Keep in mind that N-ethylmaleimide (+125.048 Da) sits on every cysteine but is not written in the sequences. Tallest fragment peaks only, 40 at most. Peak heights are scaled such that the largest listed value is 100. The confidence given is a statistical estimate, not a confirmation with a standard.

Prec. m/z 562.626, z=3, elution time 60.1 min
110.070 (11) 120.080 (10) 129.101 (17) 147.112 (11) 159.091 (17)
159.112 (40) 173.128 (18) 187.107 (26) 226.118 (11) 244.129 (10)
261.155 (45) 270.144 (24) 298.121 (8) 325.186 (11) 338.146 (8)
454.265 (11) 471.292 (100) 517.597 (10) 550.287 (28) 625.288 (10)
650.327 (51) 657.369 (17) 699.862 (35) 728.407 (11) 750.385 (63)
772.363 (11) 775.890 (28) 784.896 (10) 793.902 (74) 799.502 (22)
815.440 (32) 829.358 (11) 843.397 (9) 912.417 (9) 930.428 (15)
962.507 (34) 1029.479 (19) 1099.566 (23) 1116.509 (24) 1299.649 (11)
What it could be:
  VSTVAEHFSAWPLNK - high, 99%
PTMs: none; Chemical formula: C78H116N20O22; Theoretical neutral mass: 1684.8573 Da; Bonds covered: 12 of 14; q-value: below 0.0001; Measured neutral mass: 1684.856 Da; Residues the ladder does not order: A5-E6, P12-L13
Annotated peaks: 110.07 H immonium, 120.08 F immonium, 129.10 y1-18, 147.11 y1, 159.09 W immonium, 159.11 a2, 187.11 b2, 244.13 y2-17, 261.16 y2, 270.14 b3-18, 325.19 internal-PLN, 338.15 internal-AEH, 454.27 y4-17, 471.29 y4, 550.29 y9^2, 650.33 y11^2, 657.37 y5, 699.86 y12^2, 728.41 y6, 750.39 y13^2, 784.90 y14-18^2, 793.90 y14^2, 815.44 y7, 962.51 y8, 1099.57 y9, 1299.65 y11

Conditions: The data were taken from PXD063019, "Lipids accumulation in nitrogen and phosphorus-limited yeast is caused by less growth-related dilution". Species in the dataset: Yarrowia lipolytica and Rhodotorula toruloides. Sample details: strain: IFO0880; material: cells; method: label-free data-dependent acquisition, Orbitrap Fusion Lumos. Protein cleavage by trypsin. Fragment ions were generated by HCD.